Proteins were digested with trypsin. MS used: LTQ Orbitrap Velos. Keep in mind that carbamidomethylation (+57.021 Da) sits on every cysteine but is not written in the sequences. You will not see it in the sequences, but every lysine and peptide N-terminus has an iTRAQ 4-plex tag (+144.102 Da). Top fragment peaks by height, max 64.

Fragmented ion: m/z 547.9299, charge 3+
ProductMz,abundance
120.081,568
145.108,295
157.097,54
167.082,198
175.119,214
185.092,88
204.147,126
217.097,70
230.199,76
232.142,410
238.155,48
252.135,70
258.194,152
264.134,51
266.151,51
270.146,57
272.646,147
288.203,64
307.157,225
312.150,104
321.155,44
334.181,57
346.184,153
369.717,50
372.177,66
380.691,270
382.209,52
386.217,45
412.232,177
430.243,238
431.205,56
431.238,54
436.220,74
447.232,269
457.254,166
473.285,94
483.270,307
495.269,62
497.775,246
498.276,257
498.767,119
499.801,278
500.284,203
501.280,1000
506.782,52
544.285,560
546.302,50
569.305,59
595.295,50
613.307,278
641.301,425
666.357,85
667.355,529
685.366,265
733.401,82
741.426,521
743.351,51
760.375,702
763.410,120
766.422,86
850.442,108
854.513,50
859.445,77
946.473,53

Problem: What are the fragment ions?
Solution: 501.280 b4; 760.375 y7-H3PO4; 120.081 Imm-F; 544.285 y5; 667.355 b6-H2O; 232.142 b1; 483.270 b4-H2O; 145.108 tag ion; 613.307 y6-H3PO4; 380.691 y7-H3PO4^2; 447.232 y4; 685.366 b6; 430.243 b3; 307.157 y6-H3PO4^2; 175.119 y1; 167.082 PS-H2O internal; 412.232 b3-H2O; 346.184 y3; 272.646 y5^2; 204.147 a1; 473.285 a4; 185.092 PS internal; 766.422 b7-H2O; 859.445 y8-H3PO4; 252.135 PTA-H2O internal; 334.181 SVF internal; 270.146 PTA internal; 157.097 PS-CO internal; 946.473 y9-H3PO4; 264.134 y5-NH3^2

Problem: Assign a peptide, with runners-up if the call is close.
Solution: SPTAPSVFS(ph)PTGNR
Estimated confidence: 0.99

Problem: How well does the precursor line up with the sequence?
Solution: By calculation the m/z is 547.9300, which means an error of -0.2 ppm.

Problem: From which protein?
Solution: Negative elongation factor A (NELFA, Q9H3P2), residues 225 to 238.

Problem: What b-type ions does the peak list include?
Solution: b1, b3, b4 and b6.

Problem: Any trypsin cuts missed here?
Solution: Missed cleavages: none.